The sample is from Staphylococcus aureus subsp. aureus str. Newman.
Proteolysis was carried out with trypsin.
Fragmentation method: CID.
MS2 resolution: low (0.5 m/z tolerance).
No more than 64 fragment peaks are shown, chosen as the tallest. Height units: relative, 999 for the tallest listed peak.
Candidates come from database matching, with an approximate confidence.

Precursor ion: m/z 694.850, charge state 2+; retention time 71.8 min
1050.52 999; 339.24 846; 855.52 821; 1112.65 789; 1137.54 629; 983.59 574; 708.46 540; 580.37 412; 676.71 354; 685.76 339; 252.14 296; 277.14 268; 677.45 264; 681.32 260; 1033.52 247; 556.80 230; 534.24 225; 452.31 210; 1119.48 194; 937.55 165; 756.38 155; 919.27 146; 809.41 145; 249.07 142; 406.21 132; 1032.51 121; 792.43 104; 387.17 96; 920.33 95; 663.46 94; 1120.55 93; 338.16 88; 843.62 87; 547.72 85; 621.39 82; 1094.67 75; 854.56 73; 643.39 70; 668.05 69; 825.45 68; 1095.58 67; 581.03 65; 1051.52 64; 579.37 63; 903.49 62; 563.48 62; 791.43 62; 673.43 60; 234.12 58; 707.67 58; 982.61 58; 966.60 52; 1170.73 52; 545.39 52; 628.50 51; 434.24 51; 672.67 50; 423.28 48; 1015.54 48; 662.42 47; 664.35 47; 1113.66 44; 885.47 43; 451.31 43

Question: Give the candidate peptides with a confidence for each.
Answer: FEEQFQQLSPK[Label:13C(6)15N(2)]
Confidence: almost certain
Competing matches: nothing close

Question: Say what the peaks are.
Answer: y2-H2O (234.12), a2 (249.07), y2 (252.14), b2 (277.14), y3 (339.24), b3 (406.21), y4-H2O (434.24), y4 (452.31), b4 (534.24), y9²⁺ (556.80), y5 (580.37), y10²⁺ (621.39), b5 (681.32), parent-H2O²⁺ (685.76), y6 (708.46), b6-H2O (791.43), b6-NH3 (792.43), b6 (809.41), y7 (855.52), b7 (937.55), y8-NH3 (966.60), y8 (983.59), b8-H2O (1032.51), b8-NH3 (1033.52), b8 (1050.52), b8 isotope (1051.52), y9-H2O (1094.67), y9 (1112.65), y9 isotope (1113.66), b9-H2O (1119.48), b9 (1137.54)

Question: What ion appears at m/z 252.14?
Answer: m/z 252.14 is labelled y2, which refers to the last 2 residues (PK), charge 1+.

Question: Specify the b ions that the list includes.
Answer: b2, b3, b4, b5, b6, b7, b8 and b9.